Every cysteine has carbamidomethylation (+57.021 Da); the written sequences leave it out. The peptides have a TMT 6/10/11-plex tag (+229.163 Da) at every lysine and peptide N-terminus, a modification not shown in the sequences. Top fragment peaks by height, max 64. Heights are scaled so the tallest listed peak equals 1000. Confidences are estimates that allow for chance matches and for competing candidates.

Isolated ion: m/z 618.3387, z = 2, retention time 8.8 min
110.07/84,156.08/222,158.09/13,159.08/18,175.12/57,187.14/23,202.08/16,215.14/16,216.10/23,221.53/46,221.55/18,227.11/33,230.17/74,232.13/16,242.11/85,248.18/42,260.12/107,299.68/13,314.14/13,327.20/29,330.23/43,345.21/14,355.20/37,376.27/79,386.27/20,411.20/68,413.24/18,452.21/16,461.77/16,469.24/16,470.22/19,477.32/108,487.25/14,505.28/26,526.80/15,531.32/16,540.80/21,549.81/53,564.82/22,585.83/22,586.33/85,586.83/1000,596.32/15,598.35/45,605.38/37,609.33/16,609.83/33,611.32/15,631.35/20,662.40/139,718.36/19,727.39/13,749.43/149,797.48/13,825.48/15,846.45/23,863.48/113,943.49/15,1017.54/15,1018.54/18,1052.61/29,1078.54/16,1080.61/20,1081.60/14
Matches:
#1 RPDQVPSAH | 99%
Elemental formula: C50[13C]4H87N16[15N]O16; From protein: DegT/DnrJ/EryC1/StrS family aminotransferase (E8L03_14870, A0ABX6NJ23); Residues: 278-286; Protein's organism: Oceanidesulfovibrio marinus; Observed mass: 1234.663 Da; Termini: one end was not made by the enzyme
Assignments: 156.08 = y1+, 110.07 = imm(H), 230.17 = tag ion, 411.20 = y4+, 598.35 = b3+, 355.20 = b4-NH3++, 609.83 = p-NH3++, 227.11 = y2+, 505.28 = b7++, 540.80 = b8++, 386.27 = b1+, 413.24 = b5++, 609.33 = p-H2O++, 461.77 = b6++, 825.48 = b5+, 314.14 = y3+, 797.48 = a5+

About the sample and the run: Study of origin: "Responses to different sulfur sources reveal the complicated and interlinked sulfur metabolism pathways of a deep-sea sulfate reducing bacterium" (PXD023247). The sample was taken from Oceanidesulfovibrio marinus. Sample conditions: run type: fraction series; strain: CS1; material: cells. The sample was digested using trypsin. The mass spectrometer used was Q Exactive Plus, with HCD as the fragmentation method.